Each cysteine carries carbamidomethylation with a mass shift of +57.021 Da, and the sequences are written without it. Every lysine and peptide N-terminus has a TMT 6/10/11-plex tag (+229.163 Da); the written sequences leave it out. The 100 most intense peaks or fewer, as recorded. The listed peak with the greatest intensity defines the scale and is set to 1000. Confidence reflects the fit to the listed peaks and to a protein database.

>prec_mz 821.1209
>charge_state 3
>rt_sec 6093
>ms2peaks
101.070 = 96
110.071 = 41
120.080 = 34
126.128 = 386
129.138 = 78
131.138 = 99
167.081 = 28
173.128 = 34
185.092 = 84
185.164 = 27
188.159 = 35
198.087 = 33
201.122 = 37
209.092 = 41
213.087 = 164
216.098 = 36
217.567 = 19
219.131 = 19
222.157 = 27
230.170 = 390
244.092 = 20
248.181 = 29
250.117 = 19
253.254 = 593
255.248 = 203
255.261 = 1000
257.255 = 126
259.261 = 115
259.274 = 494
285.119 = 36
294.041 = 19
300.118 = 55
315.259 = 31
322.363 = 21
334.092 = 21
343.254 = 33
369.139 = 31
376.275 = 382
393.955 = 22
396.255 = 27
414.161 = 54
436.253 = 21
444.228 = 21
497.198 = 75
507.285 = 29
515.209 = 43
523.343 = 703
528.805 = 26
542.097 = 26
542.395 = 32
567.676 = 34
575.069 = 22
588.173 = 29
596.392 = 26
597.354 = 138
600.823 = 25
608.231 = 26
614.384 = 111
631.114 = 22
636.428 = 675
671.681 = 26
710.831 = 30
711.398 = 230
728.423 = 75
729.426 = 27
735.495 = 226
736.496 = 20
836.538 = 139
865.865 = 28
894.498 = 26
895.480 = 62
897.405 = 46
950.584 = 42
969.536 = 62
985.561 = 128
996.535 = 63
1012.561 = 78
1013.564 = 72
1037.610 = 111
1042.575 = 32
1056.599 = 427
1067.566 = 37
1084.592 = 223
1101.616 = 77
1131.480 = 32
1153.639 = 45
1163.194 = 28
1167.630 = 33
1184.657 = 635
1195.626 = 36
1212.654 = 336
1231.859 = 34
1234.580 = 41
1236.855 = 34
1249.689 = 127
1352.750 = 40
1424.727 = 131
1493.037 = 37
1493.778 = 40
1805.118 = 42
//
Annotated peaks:
ion	m/z
Imm-Q	101.07
Imm-F	120.08
reporter ion	126.13
reporter ion	129.14
reporter ion	131.14
cleaved tag	230.17
PDS internal	300.12
a1	315.26
b1	343.25
y1	376.28
DNPS internal	414.16
b7 2+	507.29
PDSNT internal	515.21
y2	523.34
b3-NH3	597.35
b3	614.38
y3	636.43
b4-NH3	711.40
b4	728.42
b4 iso1	729.43
y4	735.50
y4 iso1	736.50
y5	836.54
b6-H2O	894.50
b6-NH3	895.48
y6	950.58
b7-NH3	996.54
y7	1037.61
a8	1056.60
b8-NH3	1067.57
b8	1084.59
a9	1184.66
b9-NH3	1195.63
b9	1212.65
y9	1249.69
b11	1424.73
Proposed peptide: IRDNPSTAQPDSNTVIFK
Match confidence: almost certain, 99%
PTMs: only the fixed ones | Chemical formula: C102[13C]8H179N27[15N]2O34 | Mass error: +1.2 ppm | Backbone bonds with an ion: 13 of 17 | Protein: Uncharacterized protein (MGAL_10B016072, A0A8B6FQ26) | Organism: Mytilus galloprovincialis | Precursor neutral mass: 2460.341 Da

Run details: Source species: Mytilus galloprovincialis. Recorded for this sample: run type: fraction series; material: hemocytes; tmt mix: 5 control and 5 Vibrio splendidus infected pools; fraction: high pH fraction 5. The protease used was trypsin. Measurements were performed with LTQ Orbitrap Elite as the instrument.